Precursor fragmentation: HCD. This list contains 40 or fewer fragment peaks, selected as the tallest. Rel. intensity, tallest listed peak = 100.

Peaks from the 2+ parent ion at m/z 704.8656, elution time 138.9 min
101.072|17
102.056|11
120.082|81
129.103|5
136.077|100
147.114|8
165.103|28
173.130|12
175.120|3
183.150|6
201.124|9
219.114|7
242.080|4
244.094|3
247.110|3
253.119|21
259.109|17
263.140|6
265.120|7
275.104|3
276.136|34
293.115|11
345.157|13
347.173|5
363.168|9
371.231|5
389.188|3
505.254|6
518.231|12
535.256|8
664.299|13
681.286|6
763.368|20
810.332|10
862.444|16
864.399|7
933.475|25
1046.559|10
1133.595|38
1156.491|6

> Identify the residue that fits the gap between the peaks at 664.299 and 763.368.
Spacing 99.069 -> valine (V), residue mass 99.068.

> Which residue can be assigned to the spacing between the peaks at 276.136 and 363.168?
Taking the difference yields 87.032, in agreement with serine (S), residue mass 87.032.

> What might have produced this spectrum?
FQSLAVVEQEMK [99%]

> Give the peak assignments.
m/z 101.072: imm Q
m/z 102.056: imm E
m/z 120.082: imm F
m/z 129.103: y1-H2O
m/z 147.114: y1
m/z 173.130: internal SL-CO
m/z 201.124: internal SL
m/z 259.109: b2-NH3
m/z 276.136: b2
m/z 345.157: b3-H2O
m/z 363.168: b3
m/z 371.231: internal SLAV
m/z 389.188: y3-H2O
m/z 518.231: y4-NH3
m/z 535.256: y4
m/z 664.299: y5
m/z 763.368: y6
m/z 862.444: y7
m/z 933.475: y8
m/z 1046.559: y9
m/z 1133.595: y10

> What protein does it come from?
26S proteasome non-ATPase regulatory subunit 6 (PSMD6, Q15008), residues 272 to 283.